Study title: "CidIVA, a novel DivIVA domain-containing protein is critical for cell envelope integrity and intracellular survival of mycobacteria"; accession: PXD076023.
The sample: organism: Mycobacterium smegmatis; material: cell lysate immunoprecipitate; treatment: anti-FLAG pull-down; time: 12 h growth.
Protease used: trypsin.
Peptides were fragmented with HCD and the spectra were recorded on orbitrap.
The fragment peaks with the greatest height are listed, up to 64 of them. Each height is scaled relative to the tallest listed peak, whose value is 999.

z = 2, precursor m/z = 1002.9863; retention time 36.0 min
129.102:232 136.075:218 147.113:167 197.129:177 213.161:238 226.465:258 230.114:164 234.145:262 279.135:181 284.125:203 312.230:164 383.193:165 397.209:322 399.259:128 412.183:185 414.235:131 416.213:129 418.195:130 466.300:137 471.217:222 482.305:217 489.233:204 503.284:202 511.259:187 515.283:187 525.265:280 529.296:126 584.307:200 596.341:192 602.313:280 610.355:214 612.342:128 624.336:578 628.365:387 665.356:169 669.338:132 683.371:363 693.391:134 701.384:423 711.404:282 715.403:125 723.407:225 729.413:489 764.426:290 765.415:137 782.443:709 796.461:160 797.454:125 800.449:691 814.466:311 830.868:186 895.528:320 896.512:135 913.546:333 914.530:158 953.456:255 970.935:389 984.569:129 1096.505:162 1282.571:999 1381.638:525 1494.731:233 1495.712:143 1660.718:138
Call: VPADQLVGEENQGWTYAK
How sure: 0.90
Mods: none | Formula: C89H133N23O30
Assigned peaks: 1282.57 (y11), 624.34 (b6), 1381.64 (y12), 525.27 (internal PADQL), 953.46 (y17²⁺), 1494.73 (y13), 129.10 (y1-H2O), 723.41 (b7), 136.08 (imm. Y), 284.13 (internal PAD), 596.34 (a6), 511.26 (b5), 412.18 (internal PADQ), 197.13 (b2), 147.11 (y1), 383.19 (b4), 1096.51 (y9)